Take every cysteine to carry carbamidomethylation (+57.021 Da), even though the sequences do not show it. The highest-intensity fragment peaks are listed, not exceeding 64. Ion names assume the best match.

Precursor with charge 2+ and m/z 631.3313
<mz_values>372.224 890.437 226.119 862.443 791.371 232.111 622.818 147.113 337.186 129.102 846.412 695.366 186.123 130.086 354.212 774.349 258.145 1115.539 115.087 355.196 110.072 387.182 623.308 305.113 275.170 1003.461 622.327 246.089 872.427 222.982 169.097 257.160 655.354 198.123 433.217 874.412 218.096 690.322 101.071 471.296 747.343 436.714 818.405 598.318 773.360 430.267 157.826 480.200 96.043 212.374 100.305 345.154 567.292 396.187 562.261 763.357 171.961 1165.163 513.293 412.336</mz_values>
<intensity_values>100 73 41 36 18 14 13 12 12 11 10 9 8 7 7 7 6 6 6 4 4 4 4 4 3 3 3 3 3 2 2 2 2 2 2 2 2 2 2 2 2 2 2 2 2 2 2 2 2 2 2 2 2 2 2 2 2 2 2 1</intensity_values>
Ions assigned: immonium Q = 101.071; y1-18 = 129.102; y1-17 = 130.086; y1 = 147.113; internal-PQ-28 = 198.123; internal-PQ = 226.119; y2-18 = 257.160; y2-17 = 258.145; y2 = 275.170; y3-18 = 354.212; y3-17 = 355.196; y3 = 372.224; b6-18^2 = 387.182; b6^2 = 396.187; b3 = 433.217; b7-18^2 = 436.714; y4 = 471.296; b4 = 562.261; p-18^2 = 622.327; p-17^2 = 622.818; b5 = 690.322; b6-18 = 773.360; b6-17 = 774.349; b6 = 791.371; a7 = 862.443; b7-18 = 872.427; b7 = 890.437; b9 = 1115.539
Peptide: RFEEQTVPQK
Confidence: 99%
PTMs: none; Elemental formula: C55H88N16O18; Calculated mass: 1260.6463 Da; Precursor mass error: +1.4 ppm; Matched intensity: 77%; Bonds covered: 7 of 9; Source protein: Titin (PSYICH_LOCUS13790, A0A9P0D7V0); Protein positions: 3135-3144; Species: Psylliodes chrysocephalus; Order not shown by the fragments: R1-E3

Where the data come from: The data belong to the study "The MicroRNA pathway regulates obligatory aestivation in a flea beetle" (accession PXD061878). Taxonomy: Psylliodes chrysocephalus. Conditions of this sample: material: whole body, adult females (pool of 4). Proteins were proteolysed with trypsin. Spectra were recorded on Q Exactive using HCD fragmentation.